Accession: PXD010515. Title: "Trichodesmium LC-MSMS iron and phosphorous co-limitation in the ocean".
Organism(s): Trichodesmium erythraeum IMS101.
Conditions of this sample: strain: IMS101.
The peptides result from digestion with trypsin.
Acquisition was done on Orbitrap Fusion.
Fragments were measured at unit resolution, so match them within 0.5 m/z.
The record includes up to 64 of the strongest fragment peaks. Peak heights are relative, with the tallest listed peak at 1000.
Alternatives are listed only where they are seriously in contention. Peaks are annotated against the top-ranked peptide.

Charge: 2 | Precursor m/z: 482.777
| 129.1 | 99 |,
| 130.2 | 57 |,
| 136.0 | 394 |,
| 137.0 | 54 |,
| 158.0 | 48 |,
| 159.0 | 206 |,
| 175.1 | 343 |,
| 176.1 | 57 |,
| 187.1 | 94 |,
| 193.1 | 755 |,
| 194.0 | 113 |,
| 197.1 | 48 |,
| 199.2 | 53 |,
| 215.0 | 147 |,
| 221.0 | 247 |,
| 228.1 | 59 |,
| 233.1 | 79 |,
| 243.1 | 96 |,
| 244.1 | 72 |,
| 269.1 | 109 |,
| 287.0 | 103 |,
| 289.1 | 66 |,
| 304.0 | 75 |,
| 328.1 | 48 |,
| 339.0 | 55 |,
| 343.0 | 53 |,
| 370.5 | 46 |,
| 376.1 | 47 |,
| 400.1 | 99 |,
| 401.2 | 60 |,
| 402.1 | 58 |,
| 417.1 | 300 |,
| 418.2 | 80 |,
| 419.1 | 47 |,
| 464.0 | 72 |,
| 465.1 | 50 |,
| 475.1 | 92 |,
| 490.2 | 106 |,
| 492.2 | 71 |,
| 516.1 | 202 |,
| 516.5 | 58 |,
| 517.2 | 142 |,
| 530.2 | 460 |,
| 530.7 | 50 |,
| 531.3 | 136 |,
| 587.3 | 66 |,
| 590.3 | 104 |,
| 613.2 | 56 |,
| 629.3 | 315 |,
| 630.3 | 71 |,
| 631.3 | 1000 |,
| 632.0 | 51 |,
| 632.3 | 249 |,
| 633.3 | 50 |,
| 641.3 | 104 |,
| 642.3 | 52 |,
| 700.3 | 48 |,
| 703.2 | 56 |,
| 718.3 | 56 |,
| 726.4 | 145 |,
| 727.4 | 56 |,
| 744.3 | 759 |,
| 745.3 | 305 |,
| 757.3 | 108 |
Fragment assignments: y5 = 631.3; y6 = 744.3; a2 = 193.1; y4 = 530.2; Imm-Y = 136.0; y1 = 175.1; y6 13C = 745.3; y3 or b4-H2O = 417.1; b2 = 221.0; y6-H2O = 726.4; y2-NH3 = 287.0; y3-NH3 = 400.1; y2 = 304.0; y5-H2O = 613.2; y1-NH3 = 158.0
Top hit: GYLTLLER, confident, 99%
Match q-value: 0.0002 | Source protein: DUF4384 domain-containing protein (Tery_1103, Q116V6) | Taxon: Trichodesmium erythraeum | Neutral mass: 963.539 Da | Stretches of unproven order: G1-Y2